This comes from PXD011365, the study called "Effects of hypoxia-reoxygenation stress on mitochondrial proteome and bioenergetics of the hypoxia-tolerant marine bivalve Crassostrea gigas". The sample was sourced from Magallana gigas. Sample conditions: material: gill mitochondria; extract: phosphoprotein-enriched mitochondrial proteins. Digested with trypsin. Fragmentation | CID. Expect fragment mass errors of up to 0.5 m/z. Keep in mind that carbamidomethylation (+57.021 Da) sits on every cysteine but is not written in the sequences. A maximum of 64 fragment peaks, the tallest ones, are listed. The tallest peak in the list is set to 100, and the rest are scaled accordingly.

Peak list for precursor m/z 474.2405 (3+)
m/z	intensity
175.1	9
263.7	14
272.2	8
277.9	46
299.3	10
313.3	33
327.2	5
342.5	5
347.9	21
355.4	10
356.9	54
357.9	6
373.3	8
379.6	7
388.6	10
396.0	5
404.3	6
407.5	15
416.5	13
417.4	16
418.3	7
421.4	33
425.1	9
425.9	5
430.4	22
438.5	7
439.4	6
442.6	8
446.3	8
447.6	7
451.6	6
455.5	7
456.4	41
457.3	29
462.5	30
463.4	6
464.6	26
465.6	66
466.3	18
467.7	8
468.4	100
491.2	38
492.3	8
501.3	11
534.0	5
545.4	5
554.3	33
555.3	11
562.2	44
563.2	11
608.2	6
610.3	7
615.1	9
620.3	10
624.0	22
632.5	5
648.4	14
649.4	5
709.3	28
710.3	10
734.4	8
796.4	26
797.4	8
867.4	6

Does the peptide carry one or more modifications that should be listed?
No, none.

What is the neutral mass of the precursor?
Applying (m/z − 1.00728) × 3 yields 1419.700 Da.

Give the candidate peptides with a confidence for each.
RLFHASFASNDR
Match confidence: 99%
Competing matches: nothing close

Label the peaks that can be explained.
{"y(1)": 175.1, "y(2)-H2O": 272.2, "b(4)²⁺": 277.9, "b(5)²⁺": 313.3, "b(6)-H2O²⁺": 347.9, "y(6)²⁺": 355.4, "b(6)²⁺": 356.9, "y(3)": 404.3, "b(3)": 417.4, "b(7)-H2O²⁺": 421.4, "b(7)²⁺": 430.4, "b(8)²⁺": 465.6, "prec-H2O³⁺": 468.4, "y(4)": 491.2, "y(4)+i": 492.3, "b(4)": 554.3, "b(4)+i": 555.3, "y(5)": 562.2, "y(5)+i": 563.2, "b(11)²⁺ or y(11)-H2O²⁺": 624.0, "y(6)": 709.3, "y(6)+i": 710.3, "y(7)": 796.4, "y(7)+i": 797.4, "y(8)": 867.4}

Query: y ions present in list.
y1, y3, y4, y5, y6, y7 and y8.

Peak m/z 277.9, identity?
Peak at m/z 277.9, assigned b(4)²⁺: the first 4 residues (RLFH), charge 2+.

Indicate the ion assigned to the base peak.
The m/z 468.4 peak is prec-H2O³⁺, meaning the whole peptide after loss of water.

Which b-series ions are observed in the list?
b3, b4, b5, b6, b7 and b8.